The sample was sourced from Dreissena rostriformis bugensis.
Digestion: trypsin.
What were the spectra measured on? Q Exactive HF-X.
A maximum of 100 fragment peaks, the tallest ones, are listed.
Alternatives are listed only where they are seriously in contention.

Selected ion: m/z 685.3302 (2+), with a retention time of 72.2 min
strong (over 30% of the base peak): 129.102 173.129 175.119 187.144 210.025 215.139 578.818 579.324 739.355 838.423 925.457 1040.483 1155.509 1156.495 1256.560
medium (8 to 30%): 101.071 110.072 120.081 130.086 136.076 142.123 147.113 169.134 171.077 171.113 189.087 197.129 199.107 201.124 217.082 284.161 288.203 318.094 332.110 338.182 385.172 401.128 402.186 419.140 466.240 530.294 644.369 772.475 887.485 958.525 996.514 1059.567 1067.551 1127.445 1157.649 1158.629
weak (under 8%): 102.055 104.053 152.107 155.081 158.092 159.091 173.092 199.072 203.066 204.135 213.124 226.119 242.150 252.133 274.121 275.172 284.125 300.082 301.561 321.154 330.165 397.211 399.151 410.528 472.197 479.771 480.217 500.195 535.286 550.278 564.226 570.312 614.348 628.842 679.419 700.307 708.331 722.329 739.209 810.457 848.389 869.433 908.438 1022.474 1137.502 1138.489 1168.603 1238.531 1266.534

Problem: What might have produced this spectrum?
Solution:
1. ITDDSVC[+57.0215]LQYR 90%

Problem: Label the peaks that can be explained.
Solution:
175.119 y1
338.182 y2
466.240 y3
579.324 y4
739.355 y5
838.423 y6
925.457 y7
1040.483 y8
1155.509 y9
1256.560 y10
215.139 b2
330.165 b3
158.092 y1-NH3
321.154 y2-NH3
722.329 y5-NH3
908.438 y7-NH3
1022.474 y8-H2O
1137.502 y9-H2O
1138.489 y9-NH3
197.129 b2-H2O
187.144 a2
189.087 TD-CO internal
199.072 TD-H2O internal
203.066 DS internal
217.082 TD internal
242.150 LQ internal
274.121 C[+57.0215]L internal
300.082 DDS-H2O internal
318.094 DDS internal
332.110 TDD internal
419.140 TDDS internal
101.071 imm(Q)
136.076 imm(Y)

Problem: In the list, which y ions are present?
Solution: y1, y2, y3, y4, y5, y6, y7, y8, y9 and y10.

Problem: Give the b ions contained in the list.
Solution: b2 and b3.

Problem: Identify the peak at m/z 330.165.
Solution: Peak at m/z 330.165, assigned b3: the first 3 residues (ITD), charge 1+.